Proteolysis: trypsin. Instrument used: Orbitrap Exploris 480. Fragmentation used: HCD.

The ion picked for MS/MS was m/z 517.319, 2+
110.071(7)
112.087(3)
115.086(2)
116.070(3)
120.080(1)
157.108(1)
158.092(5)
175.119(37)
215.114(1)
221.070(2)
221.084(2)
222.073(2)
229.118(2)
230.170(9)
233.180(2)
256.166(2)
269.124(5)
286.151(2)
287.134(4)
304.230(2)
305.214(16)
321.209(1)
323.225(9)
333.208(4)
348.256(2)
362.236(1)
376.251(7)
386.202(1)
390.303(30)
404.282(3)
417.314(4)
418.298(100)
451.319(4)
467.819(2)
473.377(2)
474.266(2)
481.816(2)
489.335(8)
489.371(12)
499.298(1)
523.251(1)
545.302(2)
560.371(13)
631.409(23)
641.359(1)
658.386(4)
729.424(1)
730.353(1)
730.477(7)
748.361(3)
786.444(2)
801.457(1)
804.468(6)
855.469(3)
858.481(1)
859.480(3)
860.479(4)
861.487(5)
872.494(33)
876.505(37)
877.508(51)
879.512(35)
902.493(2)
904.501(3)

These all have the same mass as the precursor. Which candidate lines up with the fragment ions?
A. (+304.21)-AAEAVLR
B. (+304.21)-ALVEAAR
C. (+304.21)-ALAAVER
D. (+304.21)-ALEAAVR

Candidate C, (+304.21)-ALAAVER. Matched b and y ions stand at 3 for A, 5 for B, 9 for C and 5 for D.

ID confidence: almost certain, 99%
Marked peaks: 175.119 = y1, 474.266 = y4, 545.302 = y5, 658.386 = y6, 376.251 = b1, 489.335 = b2, 560.371 = b3, 631.409 = b4, 730.477 = b5, 157.108 = y1-H2O, 158.092 = y1-NH3, 286.151 = y2-H2O, 287.134 = y2-NH3, 386.202 = y3-NH3, 641.359 = y6-NH3, 348.256 = a1, 256.166 = internal LAA, 112.087 = imm(R-NH3), 305.214 = whole tag